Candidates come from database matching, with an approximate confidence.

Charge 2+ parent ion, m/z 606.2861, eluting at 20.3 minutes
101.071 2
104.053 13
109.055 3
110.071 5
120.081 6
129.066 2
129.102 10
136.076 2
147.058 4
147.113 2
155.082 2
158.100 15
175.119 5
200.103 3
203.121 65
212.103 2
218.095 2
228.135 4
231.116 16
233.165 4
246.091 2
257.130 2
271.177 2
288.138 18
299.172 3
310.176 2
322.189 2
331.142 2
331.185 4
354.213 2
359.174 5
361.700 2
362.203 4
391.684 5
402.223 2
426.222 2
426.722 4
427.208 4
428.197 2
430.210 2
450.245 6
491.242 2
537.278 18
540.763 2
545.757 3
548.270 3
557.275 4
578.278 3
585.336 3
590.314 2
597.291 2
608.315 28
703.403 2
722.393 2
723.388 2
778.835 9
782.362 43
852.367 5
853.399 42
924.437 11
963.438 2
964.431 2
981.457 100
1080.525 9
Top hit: MVGAAC(+71.04)ASGAFR, 90%
Share of listed intensity explained: 78%
Source protein: Phosphate acyltransferase (plsX, B2UMF9)
Protein's organism: Akkermansia muciniphila
Assigned peaks:
m/z 101.071: GA-CO internal
m/z 104.053: imm M
m/z 120.081: imm F
m/z 129.066: GA internal
m/z 175.119: y1+
m/z 200.103: GAA internal
m/z 203.121: a2+
m/z 218.095: AC(+71.04)-CO internal
m/z 228.135: VGA internal
m/z 231.116: b2+
m/z 246.091: AC(+71.04) internal
m/z 288.138: b3+
m/z 299.172: VGAA internal
m/z 322.189: y2+
m/z 359.174: b4+
m/z 391.684: y7++
m/z 427.208: y8++
m/z 430.210: b5+
m/z 450.245: y4+
m/z 537.278: y5+
m/z 540.763: y11++
m/z 608.315: y6+
m/z 782.362: y7+
m/z 853.399: y8+
m/z 924.437: y9+
m/z 963.438: y10-H2O+
m/z 964.431: y10-NH3+
m/z 981.457: y10+
m/z 1080.525: y11+

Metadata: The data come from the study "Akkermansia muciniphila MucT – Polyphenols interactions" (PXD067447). Sample source (organism): Akkermansia muciniphila ATCC BAA-835. The sample: strain: MucT (ATCC BAA-835); material: cells; medium: basal medium; treatment: vehicle control; time: 12 h. Proteins were digested with trypsin. The mass spectrometer used was Orbitrap Exploris 480, with HCD as the fragmentation method.